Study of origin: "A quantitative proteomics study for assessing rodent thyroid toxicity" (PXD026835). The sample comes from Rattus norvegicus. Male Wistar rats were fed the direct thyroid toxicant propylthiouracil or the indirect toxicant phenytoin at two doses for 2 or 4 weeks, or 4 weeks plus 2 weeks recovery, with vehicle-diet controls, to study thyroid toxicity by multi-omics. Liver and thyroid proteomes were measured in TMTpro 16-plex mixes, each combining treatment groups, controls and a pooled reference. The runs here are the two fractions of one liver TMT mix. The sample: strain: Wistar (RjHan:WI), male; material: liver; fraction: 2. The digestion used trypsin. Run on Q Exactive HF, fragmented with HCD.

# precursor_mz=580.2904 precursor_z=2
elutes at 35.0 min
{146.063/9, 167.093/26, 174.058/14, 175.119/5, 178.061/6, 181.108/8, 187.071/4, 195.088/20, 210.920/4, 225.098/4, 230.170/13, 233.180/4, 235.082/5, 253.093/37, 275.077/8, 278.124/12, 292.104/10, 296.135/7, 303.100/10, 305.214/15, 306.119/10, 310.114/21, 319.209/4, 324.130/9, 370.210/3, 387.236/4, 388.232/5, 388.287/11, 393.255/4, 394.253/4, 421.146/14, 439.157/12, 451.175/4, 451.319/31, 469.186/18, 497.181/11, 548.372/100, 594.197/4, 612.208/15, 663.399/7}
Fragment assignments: 451.319 [y_1+], 548.372 [y_2+], 663.399 [y_3+], 174.058 [b_1+], 303.100 [b_2+], 497.181 [b_4+], 612.208 [b_5+], 594.197 [b_5-H2O+], 146.063 [a_1+], 469.186 [a_4+], 306.119 [int(EGH-H2O)], 310.114 [int(GHD)], 324.130 [int(EGH)], 439.157 [int(EGHD)], 305.214 [intact tag]
Interpretation: [+42.0106]-MEGHDPK[+304.2071], firm, 99%
Chemical formula: C43[13C]7H79N11[15N]2O16S
Monoisotopic mass: 1158.5664 Da
Measured neutral mass: 1158.566 Da
Stretches of unproven order: G3-H4